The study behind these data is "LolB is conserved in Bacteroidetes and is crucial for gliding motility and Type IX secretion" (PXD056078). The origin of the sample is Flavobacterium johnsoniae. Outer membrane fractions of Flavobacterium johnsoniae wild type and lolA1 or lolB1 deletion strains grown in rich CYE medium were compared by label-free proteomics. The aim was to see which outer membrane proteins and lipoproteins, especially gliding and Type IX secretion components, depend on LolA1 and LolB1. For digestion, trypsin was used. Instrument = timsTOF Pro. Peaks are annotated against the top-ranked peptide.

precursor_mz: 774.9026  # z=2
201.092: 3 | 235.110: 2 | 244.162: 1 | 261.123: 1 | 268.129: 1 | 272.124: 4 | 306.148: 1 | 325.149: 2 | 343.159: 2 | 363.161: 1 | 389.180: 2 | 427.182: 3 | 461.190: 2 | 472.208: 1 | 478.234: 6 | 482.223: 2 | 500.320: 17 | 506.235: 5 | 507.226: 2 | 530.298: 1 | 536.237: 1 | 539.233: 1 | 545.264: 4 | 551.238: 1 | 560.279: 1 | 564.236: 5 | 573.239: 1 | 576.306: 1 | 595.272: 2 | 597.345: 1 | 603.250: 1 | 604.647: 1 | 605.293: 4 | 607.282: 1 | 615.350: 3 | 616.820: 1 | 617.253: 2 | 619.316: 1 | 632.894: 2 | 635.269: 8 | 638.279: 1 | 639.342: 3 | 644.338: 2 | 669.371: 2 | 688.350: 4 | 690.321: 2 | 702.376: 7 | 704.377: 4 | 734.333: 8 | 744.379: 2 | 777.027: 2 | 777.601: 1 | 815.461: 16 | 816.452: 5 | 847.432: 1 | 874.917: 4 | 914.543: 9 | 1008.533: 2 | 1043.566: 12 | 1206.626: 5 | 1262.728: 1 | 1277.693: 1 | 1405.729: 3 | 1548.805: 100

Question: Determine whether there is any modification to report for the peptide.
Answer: Negative.

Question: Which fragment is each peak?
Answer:
mz,ion
500.320,y4
615.350,y5 +D
702.376,y6 +S
815.461,y7 +L
914.543,y8 +V
1043.566,y9 +E
1206.626,y10 +Y
1277.693,y11 +A
639.342,y11++
272.124,b3 +AAE
343.159,b4 +A
635.269,b6 +YE
734.333,b7 +V
847.432,b8 +L
597.345,y5-H2O
325.149,b4-H2O
617.253,b6-H2O

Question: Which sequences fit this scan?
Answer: AAEAYEVLSDPQKK
ID confidence: firm, 99%
Other candidates: none